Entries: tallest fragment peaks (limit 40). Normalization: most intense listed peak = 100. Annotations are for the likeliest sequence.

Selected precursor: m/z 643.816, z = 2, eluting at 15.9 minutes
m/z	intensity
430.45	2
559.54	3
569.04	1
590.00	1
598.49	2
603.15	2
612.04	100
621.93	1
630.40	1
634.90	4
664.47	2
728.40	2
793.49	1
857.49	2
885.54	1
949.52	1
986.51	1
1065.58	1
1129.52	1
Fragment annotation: 430.45 = b2 +(+229.16)-AE, 559.54 = b3 +E, 630.40 = b4 +A, 949.52 = b7 +M(+15.99)AT, 634.90 = parent-H2O^2
Peptide: (+229.16)-AEEAM(+15.99)ATYR
ID confidence: near certain, 99%
Alternatives: none
Mods: a TMT 6/10/11-plex tag on the N-terminus and oxidation on M5; Theoretical neutral mass: 1285.6175 Da; Intensity explained: 9%; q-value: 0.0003; From protein: Rho GTPase-activating protein 45 (ARHGAP45, Q92619); Protein's organism: Homo sapiens; Neutral mass: 1285.617 Da; Stretches of unproven order: A1-E2, M5-T7, Y8-R9

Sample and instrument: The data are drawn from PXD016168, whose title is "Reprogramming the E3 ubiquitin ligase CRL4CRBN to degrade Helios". The sample was obtained from Homo sapiens. The sample: run type: fraction series; strain: Jurkat; material: cells; health: T-cell acute lymphoblastic leukemia cell line; time: 4 hours; tmt channels: vehicle (DMSO) x3, ALV1 1 µM, ALV2 1 µM; fraction: 22. Digested with trypsin. Spectra from Orbitrap Fusion Lumos, fragmentation method CID. Fragments were measured at unit resolution, so match them within 0.5 m/z.